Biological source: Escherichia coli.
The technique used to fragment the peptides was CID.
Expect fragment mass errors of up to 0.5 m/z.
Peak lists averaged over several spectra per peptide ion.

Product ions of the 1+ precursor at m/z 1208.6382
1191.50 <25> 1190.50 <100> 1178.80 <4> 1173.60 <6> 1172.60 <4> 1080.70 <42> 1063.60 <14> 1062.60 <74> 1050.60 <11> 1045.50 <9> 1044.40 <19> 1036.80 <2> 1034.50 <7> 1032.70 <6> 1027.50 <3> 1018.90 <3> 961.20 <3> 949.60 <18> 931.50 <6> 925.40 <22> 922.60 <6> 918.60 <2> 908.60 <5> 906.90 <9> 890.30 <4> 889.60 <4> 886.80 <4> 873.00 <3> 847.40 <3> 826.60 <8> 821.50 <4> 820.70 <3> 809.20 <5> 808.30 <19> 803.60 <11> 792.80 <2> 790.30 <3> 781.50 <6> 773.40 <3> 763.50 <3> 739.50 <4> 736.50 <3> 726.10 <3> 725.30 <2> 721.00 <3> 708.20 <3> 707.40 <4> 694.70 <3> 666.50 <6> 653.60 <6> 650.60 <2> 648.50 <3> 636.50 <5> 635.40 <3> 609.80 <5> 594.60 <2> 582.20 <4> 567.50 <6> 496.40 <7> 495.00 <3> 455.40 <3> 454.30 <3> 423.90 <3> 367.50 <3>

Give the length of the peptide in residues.
The peptide has 12 residues.

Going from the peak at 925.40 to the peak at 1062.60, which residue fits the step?
The two peaks differ by 137.20; this matches histidine (H), residue mass 137.06.

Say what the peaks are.
949.60: y9
1050.60: y10
826.60: b9
925.40: b10
1062.60: b11
1190.50: prec-18
1063.60: b11 isotope

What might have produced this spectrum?
SATPAQAQAVHK (very strong, 99%)